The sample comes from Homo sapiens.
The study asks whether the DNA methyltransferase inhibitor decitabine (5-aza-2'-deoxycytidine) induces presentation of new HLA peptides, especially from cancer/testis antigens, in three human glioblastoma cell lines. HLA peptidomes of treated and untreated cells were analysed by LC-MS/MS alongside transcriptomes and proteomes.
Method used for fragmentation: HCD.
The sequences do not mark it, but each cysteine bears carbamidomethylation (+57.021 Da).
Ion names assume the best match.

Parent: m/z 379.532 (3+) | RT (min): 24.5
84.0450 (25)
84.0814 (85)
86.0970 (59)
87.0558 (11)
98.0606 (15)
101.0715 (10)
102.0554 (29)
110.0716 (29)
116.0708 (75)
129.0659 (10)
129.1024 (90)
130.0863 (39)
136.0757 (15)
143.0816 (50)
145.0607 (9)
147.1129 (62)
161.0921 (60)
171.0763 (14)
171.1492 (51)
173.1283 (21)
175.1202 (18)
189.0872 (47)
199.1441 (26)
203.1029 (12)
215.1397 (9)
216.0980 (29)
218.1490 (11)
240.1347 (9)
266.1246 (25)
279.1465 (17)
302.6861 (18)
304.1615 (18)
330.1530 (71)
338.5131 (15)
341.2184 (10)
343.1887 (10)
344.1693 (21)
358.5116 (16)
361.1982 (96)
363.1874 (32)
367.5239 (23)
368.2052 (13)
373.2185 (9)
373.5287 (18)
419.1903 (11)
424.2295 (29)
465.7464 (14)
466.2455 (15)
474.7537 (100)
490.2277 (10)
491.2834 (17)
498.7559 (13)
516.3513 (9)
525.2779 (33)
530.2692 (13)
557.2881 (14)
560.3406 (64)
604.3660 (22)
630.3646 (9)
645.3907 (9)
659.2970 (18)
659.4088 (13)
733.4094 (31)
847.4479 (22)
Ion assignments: 147.11 y1+ +K, 363.19 y3+ +SE, 491.28 y4+ +K, 604.37 y5+ +L, 302.69 y5++, 733.41 y6+ +E, 847.45 y7+ +N, 424.23 y7++, 474.75 y8++ +T, 525.28 y9++ +T, 189.09 b2+ +ST, 129.10 y1-H2O+, 130.09 y1-NH3+, 465.75 y8-H2O++, 466.25 y8-NH3++, 171.08 b2-H2O+, 161.09 a2+, 373.53 parent-H2O+++, 84.05 imm(E-H2O), 84.08 imm(K-NH3), 86.10 imm(L/I), 87.06 imm(N), 102.06 imm(E)
Best hit: STTNELKSEK
Probability: 99%
PTMs: none
Chemical formula: C46H81N13O20
Calculated monoisotopic mass: 1135.5721 Da
Intensity explained: 48%
Bonds covered: 8 of 9
Protein: DNA repair protein RAD50 (RAD50, Q92878)
Residues: 865-874
Order not shown by the fragments: S8-E9